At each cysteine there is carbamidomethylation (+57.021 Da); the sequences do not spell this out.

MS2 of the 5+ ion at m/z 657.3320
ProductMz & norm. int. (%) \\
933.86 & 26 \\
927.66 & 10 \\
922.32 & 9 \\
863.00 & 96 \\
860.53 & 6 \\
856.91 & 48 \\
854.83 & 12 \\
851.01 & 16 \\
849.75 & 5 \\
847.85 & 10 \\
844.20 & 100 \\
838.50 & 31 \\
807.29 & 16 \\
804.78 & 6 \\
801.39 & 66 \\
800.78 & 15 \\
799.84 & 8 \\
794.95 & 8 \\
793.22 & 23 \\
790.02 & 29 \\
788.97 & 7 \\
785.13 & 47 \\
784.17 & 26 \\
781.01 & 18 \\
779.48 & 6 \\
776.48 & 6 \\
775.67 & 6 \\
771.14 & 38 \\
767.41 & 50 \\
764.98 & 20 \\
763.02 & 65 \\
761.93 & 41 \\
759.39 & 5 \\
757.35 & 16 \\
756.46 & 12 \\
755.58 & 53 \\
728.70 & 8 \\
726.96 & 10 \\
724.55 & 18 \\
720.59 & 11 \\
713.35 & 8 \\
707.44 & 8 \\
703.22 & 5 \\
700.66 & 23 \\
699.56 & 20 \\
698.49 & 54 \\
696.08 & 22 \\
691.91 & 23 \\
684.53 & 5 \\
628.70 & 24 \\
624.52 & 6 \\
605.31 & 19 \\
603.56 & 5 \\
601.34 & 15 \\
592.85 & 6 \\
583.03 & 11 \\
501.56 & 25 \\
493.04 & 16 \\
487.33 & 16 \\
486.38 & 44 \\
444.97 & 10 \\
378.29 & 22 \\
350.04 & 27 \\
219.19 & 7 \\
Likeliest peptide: FAGDNRNLIYITCHLKVTPADQGPDPQNK
Posterior probability: 90%
Formula: C143H224N42O45S
Calculated mass: 3281.6251 Da
Explained intensity: 26%
Backbone bonds with an ion: 10 of 28
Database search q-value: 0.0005
Protein: Zona pellucida sperm-binding protein 3 (ZP3, P79762)
Position in protein: 283-311
Neutral mass: 3281.624 Da
Order not shown by the fragments: F1-A2, G3-N7, I11-H14, L15-Q22, P26-K29
Assigned peaks: 698.49 -> y6+; 755.58 -> y7+; 486.38 -> y4+; 838.50 -> b14++; 350.04 -> y6++; 501.56 -> b9++; 378.29 -> y7++; 699.56 -> y6+ iso1; 757.35 -> b7-H2O+; 601.34 -> y5+; 756.46 -> y7+ iso1; 583.03 -> b10++; 444.97 -> b8++; 707.44 -> y19+++; 219.19 -> b2+; 775.67 -> b7+; 804.78 -> y15++; 860.53 -> a8+

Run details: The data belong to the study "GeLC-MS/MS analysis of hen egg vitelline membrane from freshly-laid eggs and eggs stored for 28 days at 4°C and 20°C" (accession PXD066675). organism=Gallus gallus. Conditions of this sample: strain: Lohmann Tradition laying hens; material: egg vitelline membrane; time: 28 days storage; treatment: storage at 4 °C. Digestion was done with trypsin. Spectra were acquired on LTQ Orbitrap Velos. Fragments were measured at unit resolution, so match them within 0.5 m/z.